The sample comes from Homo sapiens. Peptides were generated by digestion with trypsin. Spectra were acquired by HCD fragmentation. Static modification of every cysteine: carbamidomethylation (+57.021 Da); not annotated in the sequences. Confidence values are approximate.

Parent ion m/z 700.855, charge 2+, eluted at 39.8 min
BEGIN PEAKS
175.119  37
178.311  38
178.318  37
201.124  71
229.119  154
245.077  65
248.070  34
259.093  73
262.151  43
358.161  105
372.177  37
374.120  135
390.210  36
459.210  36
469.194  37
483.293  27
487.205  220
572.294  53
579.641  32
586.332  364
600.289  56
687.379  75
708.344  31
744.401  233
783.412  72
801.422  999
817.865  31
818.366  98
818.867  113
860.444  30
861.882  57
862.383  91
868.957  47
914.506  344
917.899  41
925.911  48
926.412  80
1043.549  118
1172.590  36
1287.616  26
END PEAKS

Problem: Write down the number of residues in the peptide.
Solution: Residue count: 13.

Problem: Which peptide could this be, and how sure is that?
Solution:
- LDEELGGTPVQSR (0.99)

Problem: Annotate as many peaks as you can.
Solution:
175.119 y1
262.151 y2
390.210 y3
586.332 y5
687.379 y6
744.401 y7
801.422 y8
914.506 y9
1043.549 y10
1172.590 y11
1287.616 y12
229.119 b2
358.161 b3
487.205 b4
600.289 b5
783.412 y8-H2O
469.194 b4-H2O
201.124 a2
459.210 a4
572.294 a5
245.077 internal DE
259.093 internal EE
372.177 internal EEL
374.120 internal DEE

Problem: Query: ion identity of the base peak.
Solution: m/z 801.422 represents y8, namely the last 8 residues (GGTPVQSR), charge 1+.

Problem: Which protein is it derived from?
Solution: Gelsolin (GSN, P06396), residues 513 to 525.